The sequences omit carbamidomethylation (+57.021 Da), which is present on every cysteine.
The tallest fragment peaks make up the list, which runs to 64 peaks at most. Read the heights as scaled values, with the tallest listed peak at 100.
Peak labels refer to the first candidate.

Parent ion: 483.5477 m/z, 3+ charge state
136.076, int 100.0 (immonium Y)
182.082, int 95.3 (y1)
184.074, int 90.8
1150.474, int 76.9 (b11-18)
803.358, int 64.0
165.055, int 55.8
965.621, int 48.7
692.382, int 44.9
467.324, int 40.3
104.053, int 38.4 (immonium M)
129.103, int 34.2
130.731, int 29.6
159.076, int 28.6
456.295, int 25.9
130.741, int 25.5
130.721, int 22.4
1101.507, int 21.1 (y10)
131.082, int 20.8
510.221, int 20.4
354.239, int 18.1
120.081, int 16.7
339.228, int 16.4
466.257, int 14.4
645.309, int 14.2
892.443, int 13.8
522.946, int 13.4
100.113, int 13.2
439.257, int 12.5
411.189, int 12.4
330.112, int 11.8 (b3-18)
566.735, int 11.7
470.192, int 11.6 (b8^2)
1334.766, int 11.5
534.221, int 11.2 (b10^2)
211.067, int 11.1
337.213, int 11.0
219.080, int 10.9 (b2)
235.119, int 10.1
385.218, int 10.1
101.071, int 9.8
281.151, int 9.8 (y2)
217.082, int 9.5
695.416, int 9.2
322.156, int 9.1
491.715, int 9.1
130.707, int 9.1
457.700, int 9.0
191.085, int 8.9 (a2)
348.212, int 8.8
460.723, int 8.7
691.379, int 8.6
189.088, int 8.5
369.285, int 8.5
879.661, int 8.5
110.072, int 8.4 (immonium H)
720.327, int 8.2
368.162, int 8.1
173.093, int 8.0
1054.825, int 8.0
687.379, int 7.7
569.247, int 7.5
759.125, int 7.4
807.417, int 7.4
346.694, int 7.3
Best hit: MSEPHYGHAGTVY (confident)
Mods: none; Molecular formula: C64H89N17O20S; Error: +1.5 ppm; Matched intensity: 30%; Backbone bonds with an ion: 6 of 12; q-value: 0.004; Stretches of unproven order: M1-S2, P4-H8, A9-G10

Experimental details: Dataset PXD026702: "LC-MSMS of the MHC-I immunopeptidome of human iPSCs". Species of origin: Homo sapiens. The study profiles MHC class I-presented peptides of human induced pluripotent stem cells to find pluripotency-associated peptides that could serve as shared tumor-specific antigens. Three iPSC lines were analysed either untreated or after interferon gamma treatment to raise MHC-I levels, each in two technical injections. The spectra come from peptides that were not subjected to protease digestion. These spectra were measured on Q Exactive HF.